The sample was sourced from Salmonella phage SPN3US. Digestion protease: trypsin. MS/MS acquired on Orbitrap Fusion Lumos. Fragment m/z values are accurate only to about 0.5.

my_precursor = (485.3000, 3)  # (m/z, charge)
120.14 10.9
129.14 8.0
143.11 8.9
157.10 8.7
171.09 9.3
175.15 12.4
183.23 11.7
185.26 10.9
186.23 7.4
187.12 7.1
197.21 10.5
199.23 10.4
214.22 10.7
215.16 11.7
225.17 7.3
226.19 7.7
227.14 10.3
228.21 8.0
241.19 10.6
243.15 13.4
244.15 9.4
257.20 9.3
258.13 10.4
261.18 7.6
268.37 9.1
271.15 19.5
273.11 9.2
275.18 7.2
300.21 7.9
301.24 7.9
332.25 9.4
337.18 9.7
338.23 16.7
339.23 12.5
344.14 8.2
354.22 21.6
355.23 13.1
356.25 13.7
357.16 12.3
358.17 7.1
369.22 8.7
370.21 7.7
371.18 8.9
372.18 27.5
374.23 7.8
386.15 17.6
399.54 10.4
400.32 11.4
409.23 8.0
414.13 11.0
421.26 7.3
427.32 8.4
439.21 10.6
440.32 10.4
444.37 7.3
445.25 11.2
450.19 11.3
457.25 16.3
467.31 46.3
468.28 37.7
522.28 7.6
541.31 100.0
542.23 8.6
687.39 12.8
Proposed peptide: ELLAIM(ox)LIPGLVR
Confidence in the match: leaning, 75%
Other contenders: ELIAIM(ox)LIPGLVR (doubtful, 20%)
Precursor neutral mass: 1452.878 Da
Labelled peaks (best match): {"y1-H2O": 157.10, "y1": 175.15, "a2": 215.16, "b2-H2O": 225.17, "b2": 243.15, "y2-NH3": 257.20, "b3-H2O": 338.23, "b6(2+)": 344.14, "b3": 356.25, "b4-H2O": 409.23, "b4 or y4-NH3": 427.32, "y4": 444.37, "b8(2+)": 457.25, "b5-H2O": 522.28, "y5": 541.31, "y5+i": 542.23, "b6": 687.39}